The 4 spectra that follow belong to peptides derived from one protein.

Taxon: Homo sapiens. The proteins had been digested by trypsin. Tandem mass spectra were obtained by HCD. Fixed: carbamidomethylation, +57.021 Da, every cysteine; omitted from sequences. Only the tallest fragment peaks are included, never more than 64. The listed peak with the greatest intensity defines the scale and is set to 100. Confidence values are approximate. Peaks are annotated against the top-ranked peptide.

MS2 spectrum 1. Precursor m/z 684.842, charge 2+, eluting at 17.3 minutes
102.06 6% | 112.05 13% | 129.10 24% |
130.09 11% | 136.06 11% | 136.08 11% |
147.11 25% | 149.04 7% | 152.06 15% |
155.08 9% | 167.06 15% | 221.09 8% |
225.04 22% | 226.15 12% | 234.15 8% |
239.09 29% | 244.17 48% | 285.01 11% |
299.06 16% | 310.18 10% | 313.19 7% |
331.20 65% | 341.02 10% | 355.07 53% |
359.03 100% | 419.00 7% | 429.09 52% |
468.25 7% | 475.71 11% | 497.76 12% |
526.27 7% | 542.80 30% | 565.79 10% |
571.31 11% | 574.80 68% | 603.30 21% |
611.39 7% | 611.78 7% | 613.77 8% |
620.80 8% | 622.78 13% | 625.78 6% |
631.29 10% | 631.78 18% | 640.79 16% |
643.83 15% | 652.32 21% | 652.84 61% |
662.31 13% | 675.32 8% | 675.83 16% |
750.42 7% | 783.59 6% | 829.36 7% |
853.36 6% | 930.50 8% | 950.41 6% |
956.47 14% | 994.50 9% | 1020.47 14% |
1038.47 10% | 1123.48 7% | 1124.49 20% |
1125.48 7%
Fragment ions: y1+ +K at 147.11; y2+ +S at 234.15; y3+ +P at 331.20; y4+ +H at 468.25; y7+ +GPK at 750.42; y9+ +PM(+15.99) at 994.50; y9++ at 497.76; y10++ +G at 526.27; y11++ +P at 574.80; y12++ +G at 603.30; b10+ at 1038.47; b12++ +PS at 611.78; y1-H2O+ at 129.10; y1-NH3+ at 130.09; y3-H2O+ at 313.19; y11-CH4SO++ at 542.80; y11-H2O++ at 565.79; y12-CH4SO++ at 571.31; b10-H2O+ at 1020.47; prec-CH4SO++ at 652.84; prec-H2O++ at 675.83; imm. Y at 136.08
Matches:
1) YGPGPM(+15.99)GPKHPSK - 0.99

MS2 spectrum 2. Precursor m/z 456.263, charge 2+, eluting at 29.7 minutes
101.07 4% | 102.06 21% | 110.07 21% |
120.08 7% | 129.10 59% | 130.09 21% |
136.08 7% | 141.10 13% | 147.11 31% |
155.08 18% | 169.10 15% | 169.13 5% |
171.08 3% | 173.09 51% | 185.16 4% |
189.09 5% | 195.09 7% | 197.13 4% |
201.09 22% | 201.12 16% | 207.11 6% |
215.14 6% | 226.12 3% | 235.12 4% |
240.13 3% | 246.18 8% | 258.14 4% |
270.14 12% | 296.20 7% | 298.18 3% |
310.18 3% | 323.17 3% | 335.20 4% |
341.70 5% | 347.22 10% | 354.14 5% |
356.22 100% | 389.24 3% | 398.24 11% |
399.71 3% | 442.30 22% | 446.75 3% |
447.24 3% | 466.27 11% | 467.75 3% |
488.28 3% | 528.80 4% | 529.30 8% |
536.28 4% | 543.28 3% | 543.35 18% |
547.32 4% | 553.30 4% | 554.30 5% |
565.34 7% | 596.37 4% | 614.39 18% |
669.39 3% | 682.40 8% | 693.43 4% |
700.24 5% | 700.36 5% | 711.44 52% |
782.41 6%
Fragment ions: y1+ +K at 147.11; y2+ +V at 246.18; y4+ +PV at 442.30; y5+ +T at 543.35; y6+ +A at 614.39; y7+ +P at 711.44; y7++ at 356.22; b2+ +AE at 201.09; y1-H2O+ at 129.10; y1-NH3+ at 130.09; y6-H2O+ at 596.37; y7-H2O+ at 693.43; y7-H2O++ at 347.22; a2+ at 173.09; a3+ at 270.14; internal PA-CO at 141.10; internal PA at 169.10; internal PV-CO at 169.13; internal PV at 197.13; internal PVV at 296.20; internal TPV at 298.18; internal PATPV at 466.27; internal PATPVV at 565.34; imm. E at 102.06
Matches:
1) AEPATPVVK - 0.99

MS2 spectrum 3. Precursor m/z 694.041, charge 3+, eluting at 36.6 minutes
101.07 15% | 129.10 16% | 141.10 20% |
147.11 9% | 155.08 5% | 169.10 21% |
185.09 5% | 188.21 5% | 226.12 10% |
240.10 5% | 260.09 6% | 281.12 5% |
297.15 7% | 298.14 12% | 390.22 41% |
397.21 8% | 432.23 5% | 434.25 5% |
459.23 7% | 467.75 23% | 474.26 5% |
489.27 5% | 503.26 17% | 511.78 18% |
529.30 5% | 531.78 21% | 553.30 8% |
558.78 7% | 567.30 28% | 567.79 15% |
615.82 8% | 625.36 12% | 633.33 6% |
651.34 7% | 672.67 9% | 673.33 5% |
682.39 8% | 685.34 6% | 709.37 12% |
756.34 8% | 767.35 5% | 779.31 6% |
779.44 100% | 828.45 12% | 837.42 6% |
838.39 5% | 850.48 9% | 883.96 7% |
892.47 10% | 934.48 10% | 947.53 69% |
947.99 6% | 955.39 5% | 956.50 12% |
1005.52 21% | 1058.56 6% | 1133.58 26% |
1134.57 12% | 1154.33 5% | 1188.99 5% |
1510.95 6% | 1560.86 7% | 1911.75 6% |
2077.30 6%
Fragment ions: y1+ +K at 147.11; y7+ at 625.36; y8+ +G at 682.39; y9+ +P at 779.44; y9++ at 390.22; y10+ +A at 850.48; y11+ +P at 947.53; y11++ at 474.26; y18++ at 828.45; y19++ +Q at 892.47; y20++ +Q at 956.50; b2+ +AP at 169.10; b3+ +Q at 297.15; b7+ at 709.37; b9+ +PQ at 934.48; b9++ at 467.75; b10+ +A at 1005.52; b10++ at 503.26; b11+ +Q at 1133.58; b11++ at 567.30; b12++ +P at 615.82; b13++ +A at 651.34; y1-H2O+ at 129.10; y12-NH3+ at 1058.56; y19-NH3++ at 883.96; y20-NH3++ at 947.99; b9-NH3++ at 459.23; b11-NH3++ at 558.78; a2+ at 141.10; internal PG at 155.08; internal PQ at 226.12; imm. Q at 101.07
Matches:
1) APQQGRAPQAQPAPGPGPAGVK - 0.99

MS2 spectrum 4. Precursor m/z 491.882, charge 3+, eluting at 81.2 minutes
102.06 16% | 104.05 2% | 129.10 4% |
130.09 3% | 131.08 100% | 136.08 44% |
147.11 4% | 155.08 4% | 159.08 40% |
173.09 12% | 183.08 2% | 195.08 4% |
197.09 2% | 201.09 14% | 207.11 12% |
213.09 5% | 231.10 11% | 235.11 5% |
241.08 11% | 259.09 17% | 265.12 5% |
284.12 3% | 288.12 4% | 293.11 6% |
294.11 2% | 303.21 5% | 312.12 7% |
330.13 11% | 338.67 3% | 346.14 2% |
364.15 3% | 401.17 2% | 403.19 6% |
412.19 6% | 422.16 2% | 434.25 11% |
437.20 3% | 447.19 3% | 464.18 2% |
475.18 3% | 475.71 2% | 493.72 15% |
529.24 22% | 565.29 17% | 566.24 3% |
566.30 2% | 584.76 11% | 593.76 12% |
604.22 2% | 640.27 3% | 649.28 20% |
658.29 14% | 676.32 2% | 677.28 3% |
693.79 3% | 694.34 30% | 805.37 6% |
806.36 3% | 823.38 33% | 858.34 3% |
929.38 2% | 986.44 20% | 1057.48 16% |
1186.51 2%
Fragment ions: y1+ +K at 147.11; y2+ +R at 303.21; y3+ +M at 434.25; y4+ +M at 565.29; y5+ +E at 694.34; y6+ +E at 823.38; y6++ at 412.19; y7+ +Y at 986.44; y7++ at 493.72; y8+ +A at 1057.48; y8++ at 529.24; y9+ +E at 1186.51; y9++ at 593.76; y10++ +E at 658.29; b2+ +SA at 159.08; b3+ +E at 288.12; y1-H2O+ at 129.10; y1-NH3+ at 130.09; y5-H2O+ at 676.32; y5-H2O++ at 338.67; y6-H2O+ at 805.37; y6-NH3+ at 806.36; y6-H2O++ at 403.19; y9-H2O++ at 584.76; y10-H2O++ at 649.28; a2+ at 131.08; internal AE-CO at 173.09; internal AE-H2O at 183.08; internal AE at 201.09; internal AY-CO at 207.11; internal EE-CO at 231.10; internal AY at 235.11; internal EE-H2O at 241.08; internal EE at 259.09; internal YE-CO at 265.12; internal YE at 293.11; internal AEE-H2O at 312.12; internal AEE at 330.13; internal EAY-H2O at 346.14; internal EAY at 364.15; internal AEEA at 401.17; internal YEE at 422.16; imm. E at 102.06; imm. M at 104.05; imm. Y at 136.08
Matches:
1) SAEEAYEEMMRK - 0.99

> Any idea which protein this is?
Protein bassoon (BSN, Q9UPA5).